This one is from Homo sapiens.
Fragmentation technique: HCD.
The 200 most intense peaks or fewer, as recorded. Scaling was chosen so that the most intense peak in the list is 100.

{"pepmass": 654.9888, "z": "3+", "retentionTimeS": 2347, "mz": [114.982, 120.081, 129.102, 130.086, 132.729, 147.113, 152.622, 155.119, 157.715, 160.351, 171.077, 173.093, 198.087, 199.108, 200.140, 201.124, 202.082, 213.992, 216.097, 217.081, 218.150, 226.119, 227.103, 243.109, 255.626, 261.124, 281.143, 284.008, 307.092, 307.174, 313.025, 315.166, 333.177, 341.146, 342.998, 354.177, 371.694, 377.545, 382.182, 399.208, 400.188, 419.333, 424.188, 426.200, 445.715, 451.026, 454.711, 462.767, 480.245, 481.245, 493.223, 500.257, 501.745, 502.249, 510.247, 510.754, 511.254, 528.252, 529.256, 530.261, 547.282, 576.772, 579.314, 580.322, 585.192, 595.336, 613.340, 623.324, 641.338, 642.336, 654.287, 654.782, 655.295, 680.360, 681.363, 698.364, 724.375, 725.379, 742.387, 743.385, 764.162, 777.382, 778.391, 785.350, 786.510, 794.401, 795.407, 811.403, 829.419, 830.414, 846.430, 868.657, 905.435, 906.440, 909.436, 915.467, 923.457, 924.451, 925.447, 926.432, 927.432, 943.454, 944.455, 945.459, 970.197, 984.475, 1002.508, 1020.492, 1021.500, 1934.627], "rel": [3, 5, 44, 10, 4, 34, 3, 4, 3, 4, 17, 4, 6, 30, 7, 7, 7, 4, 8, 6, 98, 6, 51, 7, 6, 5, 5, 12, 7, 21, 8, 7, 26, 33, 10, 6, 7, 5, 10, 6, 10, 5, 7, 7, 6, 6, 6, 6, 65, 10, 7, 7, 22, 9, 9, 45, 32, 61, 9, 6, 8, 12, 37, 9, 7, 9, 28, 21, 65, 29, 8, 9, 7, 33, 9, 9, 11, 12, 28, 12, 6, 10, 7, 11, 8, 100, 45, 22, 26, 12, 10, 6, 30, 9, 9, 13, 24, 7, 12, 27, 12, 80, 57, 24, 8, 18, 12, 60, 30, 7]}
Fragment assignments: 147.113: y1 | 218.150: y2 | 333.177: y3 | 480.245: y4 | 579.314: y5 | 680.360: y6 | 794.401: y7 | 129.102: y1-H2O | 130.086: y1-NH3 | 200.140: y2-H2O | 201.124: y2-NH3 | 315.166: y3-H2O | 777.382: y7-NH3 | 905.435: y8-NH3 | 501.745: y9-NH3^2+ | 576.772: b11-NH3^2+ | 120.081: immonium F | 481.245: y4 isotope | 502.249: y9-NH3^2+ isotope | 580.322: y5 isotope | 681.363: y6 isotope | 778.391: y7-NH3 isotope | 795.407: y7 isotope | 906.440: y8-NH3 isotope
Ranked matches:
1. AAKNQVAM[+15.9949]NPQNTVFDAK (90%)
Modified residues: oxidation on M8 | Chemical formula: C83H135N25O28S | Matched intensity: 33% | Backbone bonds with an ion: 7 of 17 | Protein match: Heat shock 70 kDa protein 1-like (HSPA1L, P34931) | Position in protein: 56-73 | Species: Homo sapiens | Order not fixed by the main ion series: A1-Q11